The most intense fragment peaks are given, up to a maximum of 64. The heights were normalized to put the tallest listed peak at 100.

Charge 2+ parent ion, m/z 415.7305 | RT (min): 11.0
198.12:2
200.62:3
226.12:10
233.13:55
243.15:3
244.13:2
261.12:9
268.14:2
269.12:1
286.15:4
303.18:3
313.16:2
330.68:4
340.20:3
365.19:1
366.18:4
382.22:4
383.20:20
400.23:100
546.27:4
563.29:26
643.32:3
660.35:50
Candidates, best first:
- AVPYPQR: 99%
PTMs: none; Elemental formula: C38H59N11O10; Precursor error: +2.2 ppm; Bond coverage: 4 of 6; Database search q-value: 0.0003; Observed mass: 829.446 Da; Residues whose order the peaks leave open: A1-V2, Q6-R7
Marked peaks:
int(PQ-CO)	198.12
int(PQ)	226.12
int(PY-CO)	233.13
int(PY)	261.12
y2-NH3	286.15
y2	303.18
y5^2+	330.68
y3-H2O	382.22
y3-NH3	383.20
y3	400.23
y4-NH3	546.27
y4	563.29
y5-NH3	643.32
y5	660.35

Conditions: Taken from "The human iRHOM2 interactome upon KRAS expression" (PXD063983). Sample origin: Homo sapiens. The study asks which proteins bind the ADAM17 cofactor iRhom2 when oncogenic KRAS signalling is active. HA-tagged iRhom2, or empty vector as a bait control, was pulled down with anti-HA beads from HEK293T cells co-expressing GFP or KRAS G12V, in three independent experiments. The sample: material: cells (anti-HA immunoprecipitate); genotype: HA-iRhom2 wild type; treatment: KRAS G12V expression; medium: DMEM high glucose with 10% FBS; extract: anti-HA pull-down, on-bead tryptic digest. Digestion was done with trypsin. Instrument and fragmentation method: Q Exactive, HCD.